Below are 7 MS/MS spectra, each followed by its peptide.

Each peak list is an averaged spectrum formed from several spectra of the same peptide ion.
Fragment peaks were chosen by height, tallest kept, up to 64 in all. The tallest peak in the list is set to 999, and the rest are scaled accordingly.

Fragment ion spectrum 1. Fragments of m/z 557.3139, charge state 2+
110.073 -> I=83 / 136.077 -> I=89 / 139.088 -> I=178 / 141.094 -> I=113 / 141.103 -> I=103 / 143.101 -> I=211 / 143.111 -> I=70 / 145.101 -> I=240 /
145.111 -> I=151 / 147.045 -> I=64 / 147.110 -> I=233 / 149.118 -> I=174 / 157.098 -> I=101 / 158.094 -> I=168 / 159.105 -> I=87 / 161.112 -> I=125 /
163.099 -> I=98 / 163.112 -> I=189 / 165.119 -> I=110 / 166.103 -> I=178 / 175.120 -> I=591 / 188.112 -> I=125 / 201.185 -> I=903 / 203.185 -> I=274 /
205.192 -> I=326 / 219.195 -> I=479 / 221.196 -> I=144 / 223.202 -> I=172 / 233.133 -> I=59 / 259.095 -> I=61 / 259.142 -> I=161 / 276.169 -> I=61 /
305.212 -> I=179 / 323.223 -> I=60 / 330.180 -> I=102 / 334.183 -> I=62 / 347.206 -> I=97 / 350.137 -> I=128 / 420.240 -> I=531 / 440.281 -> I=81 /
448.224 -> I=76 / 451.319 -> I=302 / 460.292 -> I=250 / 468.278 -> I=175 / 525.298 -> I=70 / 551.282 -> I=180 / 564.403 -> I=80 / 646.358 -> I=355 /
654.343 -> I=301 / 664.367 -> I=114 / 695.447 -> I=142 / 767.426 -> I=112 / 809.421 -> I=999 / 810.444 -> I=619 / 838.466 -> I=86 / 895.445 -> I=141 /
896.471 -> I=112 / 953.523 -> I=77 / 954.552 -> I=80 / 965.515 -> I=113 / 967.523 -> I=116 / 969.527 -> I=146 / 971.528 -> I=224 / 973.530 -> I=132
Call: [iTRAQ8plex]-YGEIATR (99%)
Fragment ions:
175.120,y_1+
276.169,y_2+
347.206,y_3+
460.292,y_4+
646.358,y_6+
468.278,b_1+
525.298,b_2+
654.343,b_3+
767.426,b_4+
838.466,b_5+
158.094,y_1-NH3+
259.142,y_2-NH3+
330.180,y_3-NH3+
440.281,a_1+
136.077,imm Y
305.212,cleaved tag

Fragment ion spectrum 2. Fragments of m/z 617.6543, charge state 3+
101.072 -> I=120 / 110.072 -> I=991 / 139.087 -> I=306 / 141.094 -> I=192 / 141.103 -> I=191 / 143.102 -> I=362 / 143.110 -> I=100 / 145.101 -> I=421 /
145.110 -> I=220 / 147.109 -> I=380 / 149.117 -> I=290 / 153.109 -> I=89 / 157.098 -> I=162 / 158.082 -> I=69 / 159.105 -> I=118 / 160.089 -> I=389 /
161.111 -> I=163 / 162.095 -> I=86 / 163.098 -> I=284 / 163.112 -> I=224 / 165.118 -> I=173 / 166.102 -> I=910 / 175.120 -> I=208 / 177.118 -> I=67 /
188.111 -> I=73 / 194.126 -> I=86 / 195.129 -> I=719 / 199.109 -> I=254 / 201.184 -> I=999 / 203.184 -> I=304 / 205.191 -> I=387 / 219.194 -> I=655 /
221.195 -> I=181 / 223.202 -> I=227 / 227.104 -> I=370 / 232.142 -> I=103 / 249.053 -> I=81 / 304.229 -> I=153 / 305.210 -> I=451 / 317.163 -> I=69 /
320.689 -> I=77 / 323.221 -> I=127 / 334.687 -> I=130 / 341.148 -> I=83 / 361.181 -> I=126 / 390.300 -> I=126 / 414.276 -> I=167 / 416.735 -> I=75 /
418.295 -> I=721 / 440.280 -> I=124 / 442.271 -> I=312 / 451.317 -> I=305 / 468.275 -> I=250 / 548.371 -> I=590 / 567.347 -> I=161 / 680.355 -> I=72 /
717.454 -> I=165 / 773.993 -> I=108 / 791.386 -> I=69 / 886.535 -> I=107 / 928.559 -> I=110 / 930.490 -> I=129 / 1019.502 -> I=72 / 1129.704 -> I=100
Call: [iTRAQ8plex]-YVHQLDNNASVMR (90%)
Fragment ions:
175.120,y_1+
791.386,y_7+
1019.502,y_9+
468.275,b_1+
567.347,b_2+
416.735,b_4++
680.355,b_9++
440.280,a_1+
101.072,imm Q
110.072,imm H
305.210,cleaved tag

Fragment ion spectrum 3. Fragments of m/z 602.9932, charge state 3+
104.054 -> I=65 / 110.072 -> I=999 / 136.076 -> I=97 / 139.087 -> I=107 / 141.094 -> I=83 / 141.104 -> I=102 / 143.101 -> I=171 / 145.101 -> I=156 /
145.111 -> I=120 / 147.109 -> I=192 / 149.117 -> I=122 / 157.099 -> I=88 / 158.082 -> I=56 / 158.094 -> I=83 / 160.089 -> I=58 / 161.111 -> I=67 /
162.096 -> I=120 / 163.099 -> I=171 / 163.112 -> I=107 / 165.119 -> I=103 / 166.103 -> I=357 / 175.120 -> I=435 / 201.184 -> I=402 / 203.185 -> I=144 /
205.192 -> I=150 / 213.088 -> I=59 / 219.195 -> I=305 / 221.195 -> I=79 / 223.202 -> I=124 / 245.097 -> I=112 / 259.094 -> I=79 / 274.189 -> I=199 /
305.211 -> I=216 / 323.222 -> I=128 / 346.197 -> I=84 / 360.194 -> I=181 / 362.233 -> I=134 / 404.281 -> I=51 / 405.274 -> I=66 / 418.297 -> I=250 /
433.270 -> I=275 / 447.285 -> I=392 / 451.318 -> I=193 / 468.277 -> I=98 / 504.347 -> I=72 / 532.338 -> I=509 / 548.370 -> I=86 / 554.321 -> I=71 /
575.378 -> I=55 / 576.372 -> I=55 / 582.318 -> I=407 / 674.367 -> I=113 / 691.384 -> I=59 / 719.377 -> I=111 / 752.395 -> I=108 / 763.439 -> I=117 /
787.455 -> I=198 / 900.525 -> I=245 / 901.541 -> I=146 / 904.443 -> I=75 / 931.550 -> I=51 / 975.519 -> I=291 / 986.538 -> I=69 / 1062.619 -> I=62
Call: [iTRAQ8plex]-YNHIPDTSSLSIR (99%)
Fragment ions:
175.120,y_1+
763.439,y_7+
975.519,y_9+
468.277,b_1+
582.318,b_2+
719.377,b_3+
360.194,b_3++
158.094,y_1-NH3+
554.321,a_2+
691.384,a_3+
110.072,imm H
136.076,imm Y
305.211,cleaved tag

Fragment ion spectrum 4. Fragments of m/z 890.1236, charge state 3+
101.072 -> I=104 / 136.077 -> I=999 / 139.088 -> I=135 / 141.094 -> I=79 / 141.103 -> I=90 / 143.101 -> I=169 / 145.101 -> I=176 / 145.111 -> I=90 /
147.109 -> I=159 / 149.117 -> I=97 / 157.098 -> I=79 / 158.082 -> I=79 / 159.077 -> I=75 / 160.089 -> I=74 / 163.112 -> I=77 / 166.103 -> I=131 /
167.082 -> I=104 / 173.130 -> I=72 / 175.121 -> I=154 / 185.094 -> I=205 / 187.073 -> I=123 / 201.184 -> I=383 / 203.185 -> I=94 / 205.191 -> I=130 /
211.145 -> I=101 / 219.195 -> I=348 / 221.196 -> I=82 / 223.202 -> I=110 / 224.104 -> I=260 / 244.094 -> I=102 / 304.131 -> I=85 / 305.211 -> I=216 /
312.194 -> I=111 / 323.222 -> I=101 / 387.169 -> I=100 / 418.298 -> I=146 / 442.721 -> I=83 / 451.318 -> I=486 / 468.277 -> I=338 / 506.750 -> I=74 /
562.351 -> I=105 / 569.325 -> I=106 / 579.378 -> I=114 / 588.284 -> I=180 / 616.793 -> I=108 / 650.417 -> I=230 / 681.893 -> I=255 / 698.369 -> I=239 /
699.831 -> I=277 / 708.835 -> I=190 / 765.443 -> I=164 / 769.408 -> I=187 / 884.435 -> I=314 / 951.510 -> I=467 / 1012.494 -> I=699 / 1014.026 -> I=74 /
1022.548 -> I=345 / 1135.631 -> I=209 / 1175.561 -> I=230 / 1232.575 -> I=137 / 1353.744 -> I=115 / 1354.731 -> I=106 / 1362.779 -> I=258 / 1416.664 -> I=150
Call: [iTRAQ8plex]-YTEADQYGTTVIAGEDAQK[iTRAQ8plex] (99%)
Fragment ions:
451.318,y_1+
579.378,y_2+
650.417,y_3+
765.443,y_4+
951.510,y_6+
1022.548,y_7+
1135.631,y_8+
468.277,b_1+
569.325,b_2+
698.369,b_3+
769.408,b_4+
884.435,b_5+
1012.494,b_6+
1175.561,b_7+
1232.575,b_8+
562.351,y_2-NH3+
1416.664,b_10-H2O+
159.077,internal GT
187.073,internal AD
244.094,internal DQ
101.072,imm Q
136.077,imm Y
305.211,cleaved tag

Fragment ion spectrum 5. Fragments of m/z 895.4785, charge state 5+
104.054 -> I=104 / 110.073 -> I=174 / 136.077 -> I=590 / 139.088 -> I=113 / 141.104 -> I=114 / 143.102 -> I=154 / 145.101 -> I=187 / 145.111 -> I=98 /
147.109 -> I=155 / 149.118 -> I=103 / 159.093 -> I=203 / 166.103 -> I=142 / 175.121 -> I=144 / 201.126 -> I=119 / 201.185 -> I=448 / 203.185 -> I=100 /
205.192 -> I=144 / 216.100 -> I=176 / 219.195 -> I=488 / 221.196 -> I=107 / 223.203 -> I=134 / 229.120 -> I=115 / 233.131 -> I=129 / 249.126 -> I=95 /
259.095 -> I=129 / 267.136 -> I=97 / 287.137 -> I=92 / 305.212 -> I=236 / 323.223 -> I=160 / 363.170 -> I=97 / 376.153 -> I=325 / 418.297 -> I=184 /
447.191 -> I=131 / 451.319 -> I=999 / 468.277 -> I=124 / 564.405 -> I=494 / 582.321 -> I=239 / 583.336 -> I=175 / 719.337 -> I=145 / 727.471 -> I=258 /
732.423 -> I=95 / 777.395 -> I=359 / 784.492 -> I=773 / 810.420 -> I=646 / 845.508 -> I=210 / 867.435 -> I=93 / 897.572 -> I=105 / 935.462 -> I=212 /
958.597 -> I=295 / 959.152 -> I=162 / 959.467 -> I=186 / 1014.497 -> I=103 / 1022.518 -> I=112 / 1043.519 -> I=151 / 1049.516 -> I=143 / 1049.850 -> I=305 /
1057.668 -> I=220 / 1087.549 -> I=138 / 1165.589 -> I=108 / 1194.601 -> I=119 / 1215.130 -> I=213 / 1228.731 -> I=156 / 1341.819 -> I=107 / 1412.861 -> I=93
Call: [iTRAQ8plex]-YN[Deamidated]PK[iTRAQ8plex]VDTAPHSAFYEVPYDATTSLLDALGYIK[iTRAQ8plex] (90%)
Fragment ions:
451.319,y_1+
564.405,y_2+
727.471,y_3+
784.492,y_4+
897.572,y_5+
1049.850,y_26+++
468.277,b_1+
1165.589,b_15++
777.395,b_15+++
1215.130,b_16++
810.420,b_16+++
935.462,b_19+++
959.152,b_20+++
201.126,internal SL
229.120,internal EV
376.153,internal PYD
447.191,internal PYDA
845.508,internal PK[iTRAQ8plex]VDT
110.073,imm H
136.077,imm Y
305.212,cleaved tag

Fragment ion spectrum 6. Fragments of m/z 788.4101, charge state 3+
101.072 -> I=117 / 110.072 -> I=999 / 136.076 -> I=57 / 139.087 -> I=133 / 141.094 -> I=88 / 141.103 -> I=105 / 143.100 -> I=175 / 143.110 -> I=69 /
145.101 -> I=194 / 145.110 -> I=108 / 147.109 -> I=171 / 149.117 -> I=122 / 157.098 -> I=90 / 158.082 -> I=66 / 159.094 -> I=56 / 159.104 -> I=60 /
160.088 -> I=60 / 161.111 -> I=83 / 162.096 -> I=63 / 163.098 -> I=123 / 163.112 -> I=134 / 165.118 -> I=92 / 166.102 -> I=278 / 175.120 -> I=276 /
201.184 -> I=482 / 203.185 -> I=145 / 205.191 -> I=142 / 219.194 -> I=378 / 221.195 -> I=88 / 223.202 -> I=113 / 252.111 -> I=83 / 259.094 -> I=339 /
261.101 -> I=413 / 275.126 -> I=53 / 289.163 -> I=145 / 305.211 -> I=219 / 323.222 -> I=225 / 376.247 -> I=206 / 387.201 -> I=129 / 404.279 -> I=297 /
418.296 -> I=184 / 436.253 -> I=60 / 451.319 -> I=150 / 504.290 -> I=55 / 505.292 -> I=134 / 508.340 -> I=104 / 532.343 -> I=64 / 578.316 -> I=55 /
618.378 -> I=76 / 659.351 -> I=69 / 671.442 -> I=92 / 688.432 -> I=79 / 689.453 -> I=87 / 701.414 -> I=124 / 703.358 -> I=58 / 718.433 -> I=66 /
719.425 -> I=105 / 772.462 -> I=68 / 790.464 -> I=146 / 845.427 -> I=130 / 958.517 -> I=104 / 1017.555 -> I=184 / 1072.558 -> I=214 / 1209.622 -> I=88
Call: [iTRAQ8plex]-VQEQLDHHNLWQLENR (99%)
Fragment ions:
175.120,y_1+
289.163,y_2+
659.351,y_5+
845.427,y_6+
958.517,y_7+
1072.558,y_8+
1209.622,y_9+
404.279,b_1+
532.343,b_2+
1017.555,b_6+
703.358,b_9++
101.072,imm Q
110.072,imm H
159.094,imm W
305.211,cleaved tag

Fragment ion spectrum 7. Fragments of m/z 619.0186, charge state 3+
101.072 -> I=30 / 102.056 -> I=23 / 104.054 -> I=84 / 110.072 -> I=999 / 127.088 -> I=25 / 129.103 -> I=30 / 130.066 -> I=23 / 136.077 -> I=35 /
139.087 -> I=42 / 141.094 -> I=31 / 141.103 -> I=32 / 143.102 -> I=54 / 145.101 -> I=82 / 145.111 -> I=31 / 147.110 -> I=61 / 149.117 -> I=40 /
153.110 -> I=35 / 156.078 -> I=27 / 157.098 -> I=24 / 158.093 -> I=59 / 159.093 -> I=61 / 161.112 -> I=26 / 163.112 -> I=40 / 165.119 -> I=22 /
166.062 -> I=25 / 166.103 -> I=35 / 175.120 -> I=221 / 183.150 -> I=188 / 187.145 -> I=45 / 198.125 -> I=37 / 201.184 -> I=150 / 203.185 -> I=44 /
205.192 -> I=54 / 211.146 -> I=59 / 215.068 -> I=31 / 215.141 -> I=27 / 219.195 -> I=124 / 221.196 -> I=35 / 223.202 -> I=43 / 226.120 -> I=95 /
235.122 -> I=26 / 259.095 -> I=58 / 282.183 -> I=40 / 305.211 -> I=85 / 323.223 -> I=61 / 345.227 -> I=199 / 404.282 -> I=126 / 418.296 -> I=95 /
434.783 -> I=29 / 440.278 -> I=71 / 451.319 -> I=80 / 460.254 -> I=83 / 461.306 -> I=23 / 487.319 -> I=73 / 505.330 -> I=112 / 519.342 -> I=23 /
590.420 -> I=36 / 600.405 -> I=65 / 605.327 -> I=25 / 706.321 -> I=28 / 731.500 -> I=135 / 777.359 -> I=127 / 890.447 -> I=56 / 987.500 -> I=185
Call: [iTRAQ8plex]-VTLIHPIAMDDGLR (99%)
Fragment ions:
175.120,y_1+
345.227,y_3+
460.254,y_4+
706.321,y_6+
777.359,y_7+
890.447,y_8+
987.500,y_9+
404.282,b_1+
505.330,b_2+
731.500,b_4+
434.783,b_5++
158.093,y_1-NH3+
487.319,b_2-H2O+
600.405,b_3-H2O+
590.420,a_3+
183.150,internal PI-CO
187.145,internal TL-CO
211.146,internal PI
215.141,internal TL
235.122,internal HP
282.183,internal PIA
104.054,imm M
110.072,imm H
305.211,cleaved tag

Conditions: Source organism: Escherichia coli. How were the ions fragmented? By HCD.